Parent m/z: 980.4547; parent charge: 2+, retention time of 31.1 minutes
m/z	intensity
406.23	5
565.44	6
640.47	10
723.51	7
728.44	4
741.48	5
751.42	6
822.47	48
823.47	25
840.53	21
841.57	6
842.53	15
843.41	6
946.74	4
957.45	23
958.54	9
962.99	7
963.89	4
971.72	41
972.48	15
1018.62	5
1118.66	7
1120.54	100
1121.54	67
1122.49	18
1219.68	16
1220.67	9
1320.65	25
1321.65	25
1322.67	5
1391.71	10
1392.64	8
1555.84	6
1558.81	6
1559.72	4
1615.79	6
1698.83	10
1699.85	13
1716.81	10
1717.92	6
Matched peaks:
565.44  y5
728.44  y6 +Y
842.53  y7 +N
957.45  y8 +D
1120.54  y9 +Y
1219.68  y10 +V
1320.65  y11 +T
1391.71  y12 +A
406.23  b3 +YLE
640.47  b5 +YA
741.48  b6 +T
840.53  b7 +V
1118.66  b9 +YD
1558.81  b12 +NYY
1615.79  b13 +G
1716.81  b14 +T
723.51  b6-H2O
822.47  b7-H2O
1698.83  b14-H2O
1699.85  b14-NH3
971.72  prec-H2O²⁺
823.47  b7-H2O isotope
841.57  b7 isotope
843.41  y7 isotope
958.54  y8 isotope
1121.54  y9 isotope
1220.67  y10 isotope
1321.65  y11 isotope
1392.64  y12 isotope
1559.72  b12 isotope
1717.92  b14 isotope
Leading candidate: YLEYATVYDNYYGTPK
Reliability: 0.99
PTMs: none; Monoisotopic mass: 1958.8938 Da; Bonds covered: 12 of 15; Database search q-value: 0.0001; Protein match: Guanylate kinase (gmk, A0AAC9QUD7); Location: 78-93; Taxon: Eubacterium limosum; Measured neutral mass: 1958.895 Da; Order not shown by the fragments: Y1-E3, P15-K16

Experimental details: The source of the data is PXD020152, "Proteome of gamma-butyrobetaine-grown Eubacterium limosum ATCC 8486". Sample from Eubacterium limosum. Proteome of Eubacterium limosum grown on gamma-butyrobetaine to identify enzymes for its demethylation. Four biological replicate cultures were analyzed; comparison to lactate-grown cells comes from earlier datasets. Conditions of this sample: strain: ATCC 8486; genome: CP019962.1; material: cells; treatment: gamma-butyrobetaine as growth substrate; dose: 50 mM; medium: defined anaerobic low salt medium. Protein digestion was performed with trypsin. The spectra were recorded on Orbitrap Fusion. Expect fragment mass errors of up to 0.5 m/z.